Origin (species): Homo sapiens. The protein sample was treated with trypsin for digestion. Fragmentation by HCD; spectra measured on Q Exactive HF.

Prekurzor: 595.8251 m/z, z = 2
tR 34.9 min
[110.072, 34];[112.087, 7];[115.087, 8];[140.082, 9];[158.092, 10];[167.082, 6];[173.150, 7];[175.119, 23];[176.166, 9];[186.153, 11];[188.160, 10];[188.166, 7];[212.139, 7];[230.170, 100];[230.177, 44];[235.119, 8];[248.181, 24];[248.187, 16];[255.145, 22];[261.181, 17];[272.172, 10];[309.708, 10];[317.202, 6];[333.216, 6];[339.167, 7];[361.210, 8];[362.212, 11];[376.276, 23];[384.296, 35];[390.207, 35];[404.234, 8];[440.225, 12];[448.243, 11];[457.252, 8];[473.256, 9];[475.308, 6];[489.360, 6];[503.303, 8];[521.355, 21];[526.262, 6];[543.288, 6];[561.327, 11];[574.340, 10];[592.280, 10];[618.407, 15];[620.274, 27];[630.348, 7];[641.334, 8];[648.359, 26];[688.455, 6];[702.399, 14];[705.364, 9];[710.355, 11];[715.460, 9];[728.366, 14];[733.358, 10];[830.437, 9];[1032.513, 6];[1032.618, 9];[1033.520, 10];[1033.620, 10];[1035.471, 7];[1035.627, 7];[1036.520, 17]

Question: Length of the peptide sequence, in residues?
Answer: 9 residues long.

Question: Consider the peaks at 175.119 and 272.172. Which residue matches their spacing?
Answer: The residue mass of proline (P) is 97.053, which matches the gap of 97.053.

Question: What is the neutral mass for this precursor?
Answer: Multiplying (m/z − 1.00728) by 2 gives a neutral mass of 1189.636 Da.

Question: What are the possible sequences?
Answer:
* (+229.16)-MSLSPSSPR, probability 0.99

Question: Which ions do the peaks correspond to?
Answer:
mz,ion
112.087,Imm-R-NH3
158.092,y1-NH3
175.119,y1
230.170,intact tag
255.145,y2-NH3
272.172,y2
333.216,a1
361.210,b1
448.243,b2
526.262,y5-NH3
543.288,y5
561.327,b3
630.348,b4-H2O
648.359,b4
830.437,y8